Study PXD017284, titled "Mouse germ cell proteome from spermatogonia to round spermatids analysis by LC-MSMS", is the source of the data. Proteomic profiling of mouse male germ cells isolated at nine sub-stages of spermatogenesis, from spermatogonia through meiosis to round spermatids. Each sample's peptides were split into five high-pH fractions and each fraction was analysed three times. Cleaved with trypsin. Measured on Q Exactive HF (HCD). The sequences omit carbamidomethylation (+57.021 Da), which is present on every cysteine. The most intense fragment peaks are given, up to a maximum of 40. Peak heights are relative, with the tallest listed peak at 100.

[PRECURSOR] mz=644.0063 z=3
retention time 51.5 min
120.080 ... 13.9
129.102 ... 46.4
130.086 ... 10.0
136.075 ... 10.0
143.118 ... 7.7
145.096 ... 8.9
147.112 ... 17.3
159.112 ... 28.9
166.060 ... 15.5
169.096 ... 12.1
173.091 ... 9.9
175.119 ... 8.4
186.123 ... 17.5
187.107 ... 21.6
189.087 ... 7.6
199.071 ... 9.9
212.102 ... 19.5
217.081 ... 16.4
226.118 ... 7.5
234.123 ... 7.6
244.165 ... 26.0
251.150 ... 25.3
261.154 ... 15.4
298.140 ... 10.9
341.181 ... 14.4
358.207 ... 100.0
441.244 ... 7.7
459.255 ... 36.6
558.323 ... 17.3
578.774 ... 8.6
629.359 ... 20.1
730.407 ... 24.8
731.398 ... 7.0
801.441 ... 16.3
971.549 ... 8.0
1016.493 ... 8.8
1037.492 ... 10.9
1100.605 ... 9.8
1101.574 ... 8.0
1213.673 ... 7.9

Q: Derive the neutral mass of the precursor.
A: First m/z − 1.00728, then × 3: 1928.997 Da.

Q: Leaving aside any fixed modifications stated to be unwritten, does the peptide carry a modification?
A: Nope.

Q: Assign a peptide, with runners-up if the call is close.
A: VSESEGKLEGLATAVTPNK 0.99

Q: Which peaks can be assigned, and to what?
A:
- 129.102: y1-H2O
- 130.086: y1-NH3
- 145.096: int. AT-CO
- 147.112: y1
- 159.112: a2
- 169.096: b2-H2O
- 173.091: int. AT
- 186.123: int. GK
- 187.107: b2
- 189.087: int. SE-CO
- 199.071: int. SE-H2O
- 212.102: int. PN
- 217.081: int. SE
- 261.154: y2
- 298.140: b3-H2O
- 341.181: y3-NH3
- 358.207: y3
- 441.244: y4-H2O
- 459.255: y4
- 558.323: y5
- 629.359: y6
- 730.407: y7
- 801.441: y8
- 971.549: y10
- 1016.493: b10
- 1213.673: y12

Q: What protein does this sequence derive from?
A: Oxysterol-binding protein-related protein 11 (Osbpl11, Q8CI95), residues 12 to 30.